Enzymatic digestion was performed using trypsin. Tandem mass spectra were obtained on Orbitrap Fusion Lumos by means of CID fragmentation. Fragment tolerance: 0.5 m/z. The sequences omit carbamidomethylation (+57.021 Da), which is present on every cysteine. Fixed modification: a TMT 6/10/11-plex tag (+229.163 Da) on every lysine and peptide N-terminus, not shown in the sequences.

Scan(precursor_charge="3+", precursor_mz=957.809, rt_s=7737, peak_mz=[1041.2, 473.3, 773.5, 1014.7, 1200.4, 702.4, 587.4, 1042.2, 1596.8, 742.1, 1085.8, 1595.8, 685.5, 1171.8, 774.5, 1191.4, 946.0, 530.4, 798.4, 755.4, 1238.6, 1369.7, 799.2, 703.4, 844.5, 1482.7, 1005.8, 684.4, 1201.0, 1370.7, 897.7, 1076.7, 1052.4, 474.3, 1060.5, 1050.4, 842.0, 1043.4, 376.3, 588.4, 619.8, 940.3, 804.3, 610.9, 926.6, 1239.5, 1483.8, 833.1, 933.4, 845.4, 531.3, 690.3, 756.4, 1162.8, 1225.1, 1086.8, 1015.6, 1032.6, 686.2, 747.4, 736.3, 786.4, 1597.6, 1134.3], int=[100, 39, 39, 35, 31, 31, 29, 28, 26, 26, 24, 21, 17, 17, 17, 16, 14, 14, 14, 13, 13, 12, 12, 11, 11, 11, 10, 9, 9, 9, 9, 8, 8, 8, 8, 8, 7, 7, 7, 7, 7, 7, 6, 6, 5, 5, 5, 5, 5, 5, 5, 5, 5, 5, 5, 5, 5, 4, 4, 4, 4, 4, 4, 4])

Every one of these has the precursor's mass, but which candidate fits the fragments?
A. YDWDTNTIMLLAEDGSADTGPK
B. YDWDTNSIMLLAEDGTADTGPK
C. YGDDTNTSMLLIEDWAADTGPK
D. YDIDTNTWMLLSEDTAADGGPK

YDIDTNTWMLLSEDTAADGGPK, listed as D. b and y ion matches: 8 for A, 4 for B, 3 for C and 15 for D.

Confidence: near certain, 99%
Peaks accounted for:
| m/z | ion |
|---|---|
| 376.3 | y1 |
| 473.3 | y2 |
| 474.3 | y2 iso1 |
| 530.4 | y3 |
| 531.3 | y3 iso1 |
| 587.4 | y4 |
| 588.4 | y4 iso1 |
| 684.4 | y5-18 |
| 685.5 | b9(2+) or y5-17 |
| 702.4 | y5 |
| 703.4 | y5 iso1 |
| 736.3 | b4 |
| 755.4 | y6-18 |
| 773.5 | y6 |
| 774.5 | y6 iso1 |
| 798.4 | b11(2+) |
| 833.1 | b12-18(2+) |
| 842.0 | b12(2+) |
| 844.5 | y7 |
| 845.4 | y7 iso1 |
| 897.7 | b13-18(2+) |
| 1014.7 | b15(2+) |
| 1041.2 | b16-18(2+) |
| 1052.4 | b7 |
| 1060.5 | y9 |
| 1076.7 | b17-18(2+) |
| 1085.8 | b17(2+) |
| 1171.8 | b19(2+) |
| 1200.4 | b20(2+) |
| 1238.6 | b8 |
| 1369.7 | b9 |
| 1370.7 | b9 iso1 |
| 1482.7 | b10 |
| 1483.8 | b10 iso1 |
| 1595.8 | b11 |